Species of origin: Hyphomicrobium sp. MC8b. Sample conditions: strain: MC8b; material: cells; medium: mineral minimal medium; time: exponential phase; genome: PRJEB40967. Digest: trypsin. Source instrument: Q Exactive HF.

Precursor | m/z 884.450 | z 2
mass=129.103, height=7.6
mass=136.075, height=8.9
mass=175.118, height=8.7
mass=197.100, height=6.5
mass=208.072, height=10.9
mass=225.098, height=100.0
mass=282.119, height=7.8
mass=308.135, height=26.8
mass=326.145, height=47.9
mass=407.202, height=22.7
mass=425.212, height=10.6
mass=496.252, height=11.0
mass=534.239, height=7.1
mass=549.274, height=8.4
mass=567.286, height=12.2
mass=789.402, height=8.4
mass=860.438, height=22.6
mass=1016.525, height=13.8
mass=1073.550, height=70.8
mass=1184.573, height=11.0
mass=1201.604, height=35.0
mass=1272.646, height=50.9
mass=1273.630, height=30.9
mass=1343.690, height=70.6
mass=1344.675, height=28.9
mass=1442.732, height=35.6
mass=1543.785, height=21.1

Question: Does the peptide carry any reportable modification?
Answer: Nope.

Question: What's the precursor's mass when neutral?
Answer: 1766.885 Da, from (m/z − 1.00728) × 2.

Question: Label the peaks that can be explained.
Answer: y1 at 175.118, y5 at 534.239, y8 at 789.402, y9 at 860.438, y11 at 1016.525, y12 at 1073.550, y13 at 1201.604, y14 at 1272.646, y15 at 1343.690, y16 at 1442.732, y17 at 1543.785, b2 at 225.098, b3 at 326.145, b4 at 425.212, b5 at 496.252, b6 at 567.286, y13-NH3 at 1184.573, b3-H2O at 308.135, b4-H2O at 407.202, b6-H2O at 549.274, a2 at 197.100

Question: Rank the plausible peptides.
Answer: SHTVAAQGGVAAALGNMGR
Estimated confidence: confident, 99%

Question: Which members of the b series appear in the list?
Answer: b2, b3, b4, b5 and b6.

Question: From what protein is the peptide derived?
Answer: Succinate dehydrogenase flavoprotein subunit (SAMN04488557_3287, A0A1I7NSN5, Hyphomicrobium facile), residues 65 to 83.

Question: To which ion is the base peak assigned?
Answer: m/z: 225.098 | Ion: b2 | Description: the first 2 residues (SH), charge 1+

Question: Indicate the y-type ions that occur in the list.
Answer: y1, y5, y8, y9, y11, y12, y13, y14, y15, y16 and y17.